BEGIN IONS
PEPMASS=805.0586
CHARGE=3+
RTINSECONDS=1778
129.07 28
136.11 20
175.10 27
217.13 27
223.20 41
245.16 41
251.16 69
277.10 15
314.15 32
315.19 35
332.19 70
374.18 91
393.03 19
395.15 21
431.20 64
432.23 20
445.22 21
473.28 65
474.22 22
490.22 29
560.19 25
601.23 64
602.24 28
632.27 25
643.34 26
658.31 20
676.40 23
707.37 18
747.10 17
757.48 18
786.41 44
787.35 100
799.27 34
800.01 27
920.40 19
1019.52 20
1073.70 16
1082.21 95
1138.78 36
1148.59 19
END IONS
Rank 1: HLSGEVAKEWQEVEEGDKSQK
Estimated confidence: probable, 90%
PTMs: none | Molecular formula: C103H161N29O38 | Monoisotopic mass: 2412.1557 Da | Explained intensity: 32% | Bond coverage: 7 of 20 | Measured neutral mass: 2412.154 Da
Peak annotations: y4 at 490.22 | y8 at 920.40 | y9 at 1019.52 | y10 at 1148.59 | y19²⁺ at 1082.21 | y20²⁺ at 1138.78 | b2 at 251.16 | b4 at 395.15 | y1-H2O at 129.07 | b7-H2O at 676.40 | b10-H2O²⁺ at 560.19 | a2 at 223.20 | p-H2O³⁺ at 799.27

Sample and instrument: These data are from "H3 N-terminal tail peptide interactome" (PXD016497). Taxonomy: Xenopus laevis. Recorded for this sample: material: egg extract; extract: biotinylated H3.3 N-terminal tail peptide pull-down, streptavidin beads. The proteins underwent trypsin digestion. Recorded with HCD fragmentation (instrument: Orbitrap Fusion). Fragment m/z values are accurate only to about 0.5.